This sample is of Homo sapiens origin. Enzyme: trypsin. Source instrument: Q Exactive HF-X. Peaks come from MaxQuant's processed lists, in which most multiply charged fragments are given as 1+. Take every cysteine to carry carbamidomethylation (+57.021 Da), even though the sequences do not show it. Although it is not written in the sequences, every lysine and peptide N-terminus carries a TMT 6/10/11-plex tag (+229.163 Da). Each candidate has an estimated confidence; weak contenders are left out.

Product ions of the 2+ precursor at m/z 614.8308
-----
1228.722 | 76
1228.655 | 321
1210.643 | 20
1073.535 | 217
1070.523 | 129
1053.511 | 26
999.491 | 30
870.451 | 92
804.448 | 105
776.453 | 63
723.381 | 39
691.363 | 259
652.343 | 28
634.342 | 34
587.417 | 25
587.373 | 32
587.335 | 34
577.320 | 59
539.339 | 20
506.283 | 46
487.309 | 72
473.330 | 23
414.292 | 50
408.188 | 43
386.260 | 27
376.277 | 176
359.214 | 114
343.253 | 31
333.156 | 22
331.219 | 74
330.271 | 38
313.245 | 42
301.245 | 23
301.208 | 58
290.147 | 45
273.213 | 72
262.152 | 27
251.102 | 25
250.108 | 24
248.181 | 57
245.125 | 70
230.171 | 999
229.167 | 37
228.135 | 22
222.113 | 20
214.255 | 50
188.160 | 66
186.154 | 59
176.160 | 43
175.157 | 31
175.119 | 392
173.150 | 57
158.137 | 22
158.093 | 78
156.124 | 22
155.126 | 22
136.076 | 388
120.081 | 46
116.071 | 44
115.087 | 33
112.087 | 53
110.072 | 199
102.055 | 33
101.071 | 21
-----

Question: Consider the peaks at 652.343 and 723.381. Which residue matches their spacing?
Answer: Difference 71.038, in line with alanine (A) (residue mass 71.037).

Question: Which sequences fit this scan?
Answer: EFAGGIYSR (almost certain, 99%)

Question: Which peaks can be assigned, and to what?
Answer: immonium E at 102.055, immonium R-NH3 at 112.087, immonium F at 120.081, immonium Y at 136.076, y1-NH3+ at 158.093, y1+ at 175.119, GGI internal at 228.135, tag ion at 230.171, y2-NH3+ at 245.125, y2+ at 262.152, a1+ at 331.219, FAGG internal at 333.156, b1+ at 359.214, y3-NH3+ at 408.188, b2+ at 506.283, b3+ at 577.320, b4+ at 634.342, y6+ at 652.343, b5+ at 691.363, y7+ at 723.381, a6+ at 776.453, b6+ at 804.448, y8+ at 870.451, parent+ at 1228.655